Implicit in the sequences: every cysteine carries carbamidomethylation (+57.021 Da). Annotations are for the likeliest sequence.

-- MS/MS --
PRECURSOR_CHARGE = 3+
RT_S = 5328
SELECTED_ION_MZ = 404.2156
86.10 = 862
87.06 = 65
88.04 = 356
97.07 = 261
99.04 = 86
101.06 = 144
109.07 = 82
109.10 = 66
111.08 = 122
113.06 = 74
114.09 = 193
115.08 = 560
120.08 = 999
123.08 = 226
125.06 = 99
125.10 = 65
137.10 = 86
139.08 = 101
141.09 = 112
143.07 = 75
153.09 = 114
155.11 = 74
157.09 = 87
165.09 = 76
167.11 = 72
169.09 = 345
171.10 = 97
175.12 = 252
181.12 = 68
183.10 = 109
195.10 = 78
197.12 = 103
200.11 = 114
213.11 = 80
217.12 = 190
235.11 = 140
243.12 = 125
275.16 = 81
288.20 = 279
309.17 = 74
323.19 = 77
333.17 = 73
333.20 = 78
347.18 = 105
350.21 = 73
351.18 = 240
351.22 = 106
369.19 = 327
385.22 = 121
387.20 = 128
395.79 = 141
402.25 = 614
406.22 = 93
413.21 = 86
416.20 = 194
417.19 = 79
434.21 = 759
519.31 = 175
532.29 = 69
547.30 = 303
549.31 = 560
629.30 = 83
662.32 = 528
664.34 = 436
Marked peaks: 120.08 (imm. F), 86.10 (imm. L/I), 434.21 (b3), 402.25 (y3), 549.31 (y4), 662.32 (b5), 664.34 (y5), 88.04 (imm. D), 547.30 (b4), 288.20 (y2), 175.12 (y1), 416.20 (b3-H2O), 519.31 (a4), 235.11 (internal FS), 385.22 (y3-NH3), 200.11 (b1), 347.18 (b2), 406.22 (a3), 275.16 (y4++), 417.19 (b3-NH3), 165.09 (b2-H2O++), 532.29 (y4-NH3), 87.06 (imm. N)
Potential peptides:
1. [Carbamyl]-RFSLDFNLR (99%)
PTMs: carbamylation on the N-terminus
Monoisotopic mass: 1209.6255 Da
Mass error: -0.4 ppm
Intensity explained: 57%
Measured neutral mass: 1209.625 Da
Order taken from the database: none

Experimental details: Origin (species): Homo sapiens. The sample: strain: U2OS; treatment: hydroxyurea; time: 2 h; extract: His10-SUMO-2 conjugate purification (denaturing). Digest: trypsin. Note that fragmentation was by HCD.